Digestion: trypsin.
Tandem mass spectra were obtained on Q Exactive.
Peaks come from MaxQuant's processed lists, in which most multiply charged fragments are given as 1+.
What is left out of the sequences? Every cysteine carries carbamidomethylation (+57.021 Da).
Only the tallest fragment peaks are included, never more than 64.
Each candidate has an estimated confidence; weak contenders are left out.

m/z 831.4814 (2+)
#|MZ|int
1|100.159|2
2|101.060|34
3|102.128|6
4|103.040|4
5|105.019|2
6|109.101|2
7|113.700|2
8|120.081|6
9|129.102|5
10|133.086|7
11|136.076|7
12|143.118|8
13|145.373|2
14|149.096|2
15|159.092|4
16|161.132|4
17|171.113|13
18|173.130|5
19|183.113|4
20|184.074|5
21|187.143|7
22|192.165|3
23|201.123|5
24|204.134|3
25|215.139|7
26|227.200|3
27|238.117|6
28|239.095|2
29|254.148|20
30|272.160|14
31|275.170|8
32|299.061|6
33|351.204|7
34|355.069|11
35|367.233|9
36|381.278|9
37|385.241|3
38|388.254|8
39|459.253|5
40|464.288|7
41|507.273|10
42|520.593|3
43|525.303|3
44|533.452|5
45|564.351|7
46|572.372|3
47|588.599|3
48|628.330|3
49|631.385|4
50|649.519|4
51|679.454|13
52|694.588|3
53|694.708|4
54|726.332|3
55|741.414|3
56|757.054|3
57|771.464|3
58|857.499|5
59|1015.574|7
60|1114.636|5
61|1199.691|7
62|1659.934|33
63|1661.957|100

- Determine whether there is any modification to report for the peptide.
  The answer is no.

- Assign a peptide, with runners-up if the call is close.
  AVTLYVSAVADAIIAGK
Match confidence: 0.99
Next best: none found

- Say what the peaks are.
  254.148: b3-H2O, 272.160: b3, 171.113: b2, 367.233: b4-H2O, 143.118: a2, 388.254: y4, 275.170: y3, 136.076: imm(Y), 1015.574: y11, 1114.636: y12, 129.102: y1-H2O, 857.499: y9, 385.241: b4, 572.372: y6, 741.414: y8-NH3, 204.134: y2